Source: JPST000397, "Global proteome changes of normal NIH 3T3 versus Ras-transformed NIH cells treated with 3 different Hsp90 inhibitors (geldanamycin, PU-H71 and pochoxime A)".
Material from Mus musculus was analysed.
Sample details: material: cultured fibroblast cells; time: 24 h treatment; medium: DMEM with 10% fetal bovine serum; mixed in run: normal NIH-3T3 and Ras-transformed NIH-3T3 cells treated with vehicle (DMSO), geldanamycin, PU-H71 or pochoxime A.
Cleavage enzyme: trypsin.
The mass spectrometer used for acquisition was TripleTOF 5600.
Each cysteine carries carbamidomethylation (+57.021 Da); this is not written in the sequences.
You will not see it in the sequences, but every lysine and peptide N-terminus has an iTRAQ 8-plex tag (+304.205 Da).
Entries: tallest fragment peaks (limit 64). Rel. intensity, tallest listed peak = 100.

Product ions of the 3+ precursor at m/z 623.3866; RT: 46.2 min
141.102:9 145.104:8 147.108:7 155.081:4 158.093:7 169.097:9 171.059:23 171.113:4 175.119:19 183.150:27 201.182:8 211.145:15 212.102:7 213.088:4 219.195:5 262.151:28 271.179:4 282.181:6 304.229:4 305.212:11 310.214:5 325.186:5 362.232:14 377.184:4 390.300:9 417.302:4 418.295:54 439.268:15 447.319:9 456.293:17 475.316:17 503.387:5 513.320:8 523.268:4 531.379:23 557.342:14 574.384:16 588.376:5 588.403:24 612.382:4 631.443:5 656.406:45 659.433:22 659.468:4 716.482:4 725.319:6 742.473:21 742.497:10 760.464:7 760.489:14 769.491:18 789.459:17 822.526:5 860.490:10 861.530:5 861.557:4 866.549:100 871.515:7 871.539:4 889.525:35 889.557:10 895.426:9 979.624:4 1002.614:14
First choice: LLGATELPIVTPALR (99%)
Mods: only the fixed ones
Molecular formula: C79[13C]7H150N21[15N]O23
Monoisotopic mass: 1867.1449 Da
Cleavages seen: 12 of 14
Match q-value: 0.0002
From protein: Importin subunit alpha-1 (Kpna2, P52293)
Taxon: Mus musculus
Stretches of unproven order: P12-L14
Assigned peaks:
  141.102 int PA-CO
  158.093 y1-NH3
  169.097 int PA
  171.113 int LG
  175.119 y1
  183.150 int LP-CO
  211.145 int LP
  271.179 y2-NH3
  282.181 int PAL
  305.212 intact tag
  310.214 int PIV
  390.300 a1
  418.295 b1
  439.268 y4-NH3
  456.293 y4
  503.387 a2
  531.379 b2
  557.342 y5
  588.403 b3
  631.443 a4
  656.406 y6
  659.433 b4
  742.473 b5-H2O
  760.489 b5
  769.491 y7
  861.530 a6
  866.549 y8
  871.515 b6-H2O
  889.525 b6
  979.624 y9
  1002.614 b7